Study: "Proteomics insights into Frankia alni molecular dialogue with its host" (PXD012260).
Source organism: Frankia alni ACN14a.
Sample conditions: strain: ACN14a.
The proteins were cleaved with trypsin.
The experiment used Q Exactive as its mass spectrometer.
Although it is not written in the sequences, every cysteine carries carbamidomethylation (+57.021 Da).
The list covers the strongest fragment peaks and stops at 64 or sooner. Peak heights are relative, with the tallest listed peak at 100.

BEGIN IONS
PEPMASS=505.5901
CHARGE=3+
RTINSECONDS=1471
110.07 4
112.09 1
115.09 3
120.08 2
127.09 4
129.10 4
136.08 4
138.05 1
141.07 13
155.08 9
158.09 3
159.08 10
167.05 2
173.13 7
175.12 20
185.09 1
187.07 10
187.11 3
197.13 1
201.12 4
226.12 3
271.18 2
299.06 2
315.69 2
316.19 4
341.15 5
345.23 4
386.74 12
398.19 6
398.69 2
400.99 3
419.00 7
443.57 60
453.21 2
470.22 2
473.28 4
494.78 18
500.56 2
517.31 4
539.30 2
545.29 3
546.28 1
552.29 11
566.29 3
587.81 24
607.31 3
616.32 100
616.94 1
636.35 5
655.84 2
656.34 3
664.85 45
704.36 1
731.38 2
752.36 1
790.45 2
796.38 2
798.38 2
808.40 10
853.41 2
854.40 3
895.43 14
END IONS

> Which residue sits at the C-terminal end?
It is arginine (R).

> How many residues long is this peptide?
It has 15 residues.

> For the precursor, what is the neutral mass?
The value is 1513.748 Da, the product of (m/z − 1.00728) and 3.

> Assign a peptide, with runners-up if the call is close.
ADPGADTDRVGATLR
Conf.: very high

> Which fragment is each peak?
175.12  y1
517.31  y5
386.74  y7^2
494.78  y9^2
552.29  y10^2
587.81  y11^2
616.32  y12^2
664.85  y13^2
443.57  y13^3
187.07  b2
341.15  b4
158.09  y1-NH3
271.18  y2-NH3
607.31  y12-H2O^2
655.84  y13-H2O^2
656.34  y13-NH3^2
159.08  a2
127.09  int(PG-CO)
155.08  int(PG)
226.12  int(PGA)
112.09  Imm-R-NH3